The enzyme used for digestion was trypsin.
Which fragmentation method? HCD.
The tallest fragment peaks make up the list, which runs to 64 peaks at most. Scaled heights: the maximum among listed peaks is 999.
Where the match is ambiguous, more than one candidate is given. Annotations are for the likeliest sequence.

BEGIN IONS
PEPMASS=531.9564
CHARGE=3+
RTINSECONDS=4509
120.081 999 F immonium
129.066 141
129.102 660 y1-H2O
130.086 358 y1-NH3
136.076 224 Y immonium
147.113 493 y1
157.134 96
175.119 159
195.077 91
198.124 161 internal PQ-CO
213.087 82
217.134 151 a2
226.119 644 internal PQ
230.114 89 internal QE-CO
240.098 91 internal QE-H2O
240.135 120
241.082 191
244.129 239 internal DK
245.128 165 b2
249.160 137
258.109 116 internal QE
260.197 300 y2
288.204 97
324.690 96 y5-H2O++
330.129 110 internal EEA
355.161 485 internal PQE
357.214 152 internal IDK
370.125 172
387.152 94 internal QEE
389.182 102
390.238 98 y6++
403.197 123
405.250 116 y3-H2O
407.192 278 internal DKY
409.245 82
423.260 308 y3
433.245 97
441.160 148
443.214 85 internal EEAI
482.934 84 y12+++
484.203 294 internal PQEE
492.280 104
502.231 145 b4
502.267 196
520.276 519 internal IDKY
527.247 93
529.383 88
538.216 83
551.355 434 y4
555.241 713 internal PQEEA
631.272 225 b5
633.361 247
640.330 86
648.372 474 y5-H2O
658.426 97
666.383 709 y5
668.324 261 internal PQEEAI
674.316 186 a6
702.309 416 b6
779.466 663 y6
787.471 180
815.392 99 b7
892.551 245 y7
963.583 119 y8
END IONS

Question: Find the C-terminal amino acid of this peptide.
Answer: K, that is, lysine.

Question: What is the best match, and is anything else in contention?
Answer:
  FPQEEAIIDKYIK [98%]